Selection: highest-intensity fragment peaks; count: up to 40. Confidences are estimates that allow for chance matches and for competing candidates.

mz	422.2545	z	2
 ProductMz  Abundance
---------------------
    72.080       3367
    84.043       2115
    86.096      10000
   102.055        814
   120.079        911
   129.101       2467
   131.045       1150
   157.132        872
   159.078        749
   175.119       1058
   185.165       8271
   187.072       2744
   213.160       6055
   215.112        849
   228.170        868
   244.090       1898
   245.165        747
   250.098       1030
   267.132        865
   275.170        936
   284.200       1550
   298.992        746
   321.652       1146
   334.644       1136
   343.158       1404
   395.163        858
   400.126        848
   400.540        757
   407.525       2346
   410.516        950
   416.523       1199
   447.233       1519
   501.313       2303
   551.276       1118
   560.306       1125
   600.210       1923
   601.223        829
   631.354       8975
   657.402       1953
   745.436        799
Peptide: VIAINTGR
Confidence in the match: probable, 95%
Competing matches: none
PTMs: none
Formula: C36H66N12O11
Monoisotopic mass: 842.4974 Da
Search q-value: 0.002
Protein: Hydroxyacylglutathione hydrolase (gloB, I3R898)
Position in protein: 358-365
Protein's organism: Haloferax mediterranei
Precursor neutral mass: 842.494 Da
Residues whose order the peaks leave open: V1-I2, N5-G7
Marked peaks: 175.12 is y1, 447.23 is y4, 560.31 is y5, 631.35 is y6, 213.16 is b2, 284.20 is b3, 215.11 is y2-NH3, 185.17 is a2, 159.08 is int. TG, 72.08 is imm(V), 86.10 is imm(L/I)

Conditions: Species sampled: Haloferax mediterranei ATCC 33500. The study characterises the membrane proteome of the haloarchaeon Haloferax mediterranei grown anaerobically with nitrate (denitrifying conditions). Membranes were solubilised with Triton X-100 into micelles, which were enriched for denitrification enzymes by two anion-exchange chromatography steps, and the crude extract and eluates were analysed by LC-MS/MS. The sample: strain: R-4 (ATCC 33500); material: membrane fraction (detergent micelles); genotype: wild type; treatment: anaerobic with 50 mM nitrate (denitrifying); time: 6 days anaerobic incubation; medium: 20% salt water with 0.5% yeast extract; extract: Triton X-100 solubilised membrane proteins; method: reversed-phase peptide LC, positive ESI QTOF, Auto MS/MS. The protease used was trypsin. Fragmentation: CID.